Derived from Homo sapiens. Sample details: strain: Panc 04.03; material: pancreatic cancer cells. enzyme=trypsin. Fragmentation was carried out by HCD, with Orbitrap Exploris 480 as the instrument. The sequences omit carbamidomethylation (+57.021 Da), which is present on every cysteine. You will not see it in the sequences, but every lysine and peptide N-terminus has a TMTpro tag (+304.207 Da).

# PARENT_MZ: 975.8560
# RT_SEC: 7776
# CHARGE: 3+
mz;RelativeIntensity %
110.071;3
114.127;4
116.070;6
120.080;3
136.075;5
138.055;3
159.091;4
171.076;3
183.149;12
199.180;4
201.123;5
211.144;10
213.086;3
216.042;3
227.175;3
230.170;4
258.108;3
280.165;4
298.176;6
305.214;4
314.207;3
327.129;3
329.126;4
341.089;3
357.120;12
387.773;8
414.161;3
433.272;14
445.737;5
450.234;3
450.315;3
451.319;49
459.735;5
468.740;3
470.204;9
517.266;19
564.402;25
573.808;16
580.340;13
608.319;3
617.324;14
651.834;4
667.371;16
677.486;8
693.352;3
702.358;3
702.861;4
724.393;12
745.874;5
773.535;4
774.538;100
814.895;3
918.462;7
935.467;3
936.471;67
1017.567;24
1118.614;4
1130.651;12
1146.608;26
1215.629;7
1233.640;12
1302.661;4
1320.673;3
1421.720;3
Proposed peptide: QFSGPDPLSSTSSSLLY[Phospho]PLIK
Probability: 0.99
Modifications: phosphorylation on Y17; Formula: C118[13C]14H212N25[15N]4O42P; Monoisotopic mass: 2924.5433 Da; Matched intensity: 79%; Source protein: Bone morphogenetic protein receptor type-2 (BMPR2, Q13873); Species: Homo sapiens
Fragment annotation: immonium F at 120.080 | immonium Y at 136.075 | int(PL-CO) at 183.149 | int(LL-CO) at 199.180 | int(LS) at 201.123 | int(PL) at 211.144 | int(PD) at 213.086 | immonium Y(ph) at 216.042 | int(LL) at 227.175 | int(PLS-H2O) at 280.165 | int(PLS) at 298.176 | tag ion at 305.214 | int(SLL) at 314.207 | int(LY[Phospho]-CO) at 329.126 | int(Y[Phospho]P) at 341.089 | int(LY[Phospho]) at 357.120 | y4++ at 387.773 | b1 at 433.272 | y1 at 451.319 | int(LLY[Phospho]) at 470.204 | y2 at 564.402 | b2 at 580.340 | b3 at 667.371 | y3 at 677.486 | b4 at 724.393 | y4 at 774.538 | b6-H2O at 918.462 | b6 at 936.471 | y5 at 1017.567 | a8 at 1118.614 | y6 at 1130.651 | b8 at 1146.608 | b9-H2O at 1215.629 | b9 at 1233.640 | b10-H2O at 1302.661 | b10 at 1320.673 | b11 at 1421.720